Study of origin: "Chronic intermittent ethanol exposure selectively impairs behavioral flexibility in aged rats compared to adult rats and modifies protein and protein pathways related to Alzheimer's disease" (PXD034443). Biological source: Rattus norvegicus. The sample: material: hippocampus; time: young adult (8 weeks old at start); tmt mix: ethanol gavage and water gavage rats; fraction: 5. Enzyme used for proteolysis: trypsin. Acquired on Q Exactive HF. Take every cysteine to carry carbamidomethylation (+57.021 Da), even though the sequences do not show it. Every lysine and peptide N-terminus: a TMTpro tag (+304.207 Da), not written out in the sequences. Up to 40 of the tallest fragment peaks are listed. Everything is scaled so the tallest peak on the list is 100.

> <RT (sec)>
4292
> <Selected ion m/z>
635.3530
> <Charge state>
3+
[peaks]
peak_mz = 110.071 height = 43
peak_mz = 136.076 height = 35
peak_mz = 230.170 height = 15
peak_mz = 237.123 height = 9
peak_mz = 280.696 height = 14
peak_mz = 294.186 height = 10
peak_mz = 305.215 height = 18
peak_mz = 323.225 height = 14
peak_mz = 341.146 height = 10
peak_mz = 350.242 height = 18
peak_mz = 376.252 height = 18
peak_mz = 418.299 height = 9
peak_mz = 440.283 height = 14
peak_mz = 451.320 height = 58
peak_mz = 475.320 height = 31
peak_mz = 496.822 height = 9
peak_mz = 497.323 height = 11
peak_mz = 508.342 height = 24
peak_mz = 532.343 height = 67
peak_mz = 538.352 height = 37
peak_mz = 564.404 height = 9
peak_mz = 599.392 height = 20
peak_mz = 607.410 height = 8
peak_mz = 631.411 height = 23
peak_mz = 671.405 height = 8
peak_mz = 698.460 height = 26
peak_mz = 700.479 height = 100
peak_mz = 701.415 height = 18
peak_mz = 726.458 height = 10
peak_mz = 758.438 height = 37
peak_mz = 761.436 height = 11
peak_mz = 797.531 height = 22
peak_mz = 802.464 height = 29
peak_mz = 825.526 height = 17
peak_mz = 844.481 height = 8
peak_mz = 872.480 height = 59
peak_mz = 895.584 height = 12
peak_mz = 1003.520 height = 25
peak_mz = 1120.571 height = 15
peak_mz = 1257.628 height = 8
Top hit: AVGPENMVTYSK
Probability: 99%
Elemental formula: C72[13C]14H140N16[15N]4O25S
Share of listed intensity explained: 48%
Observed mass: 1903.037 Da
Stretches of unproven order: P4-E5
Annotated peaks: 136.08 -> Imm-Y; 305.22 -> whole tag; 341.15 -> internal PEN; 376.25 -> b1; 451.32 -> y1; 475.32 -> b2; 532.34 -> b3; 538.35 -> y2; 701.42 -> y3; 758.44 -> b5; 802.46 -> y4; 844.48 -> a6; 872.48 -> b6; 1003.52 -> b7